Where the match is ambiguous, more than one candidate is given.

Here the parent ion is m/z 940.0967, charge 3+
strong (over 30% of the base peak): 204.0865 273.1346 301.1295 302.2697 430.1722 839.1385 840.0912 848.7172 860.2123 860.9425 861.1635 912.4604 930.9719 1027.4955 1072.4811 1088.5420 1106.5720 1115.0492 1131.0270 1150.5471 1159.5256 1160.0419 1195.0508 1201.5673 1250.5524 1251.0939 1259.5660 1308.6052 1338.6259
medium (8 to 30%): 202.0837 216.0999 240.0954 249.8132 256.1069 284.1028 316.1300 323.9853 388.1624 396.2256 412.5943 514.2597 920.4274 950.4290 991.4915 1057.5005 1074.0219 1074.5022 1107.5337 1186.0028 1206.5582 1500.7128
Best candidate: NWEAGNTFTC(cam)SVLHEGLHNHHTEK
Est. probability: 0.90
Other possibilities: none found
Formula: C121H176N38O39S | Calculated monoisotopic mass: 2817.2678 Da | Precursor error: +0.2 ppm | Share of listed intensity explained: 37% | Bond coverage: 8 of 23 | Specificity: one end was not made by the enzyme | Residues the ladder does not order: N1-W2, T7-L13, E15-H20, H21-K24
Peak assignments: {"a2": 273.1346, "b2-NH3": 284.1028, "b2": 301.1295, "b3": 430.1722, "y4": 514.2597, "b17-NH3 2+": 950.4290, "y18 2+": 1074.0219, "y19 2+": 1131.0270, "y20-H2O 2+": 1150.5471, "y20 2+": 1159.5256, "y21 2+": 1195.0508, "y10": 1201.5673, "y22-H2O 2+": 1250.5524, "y22 2+": 1259.5660, "y11": 1338.6259}

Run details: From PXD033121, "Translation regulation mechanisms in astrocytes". Sample from Mus musculus. The digestion used trypsin. Instrument and fragmentation method: Q Exactive HF, HCD.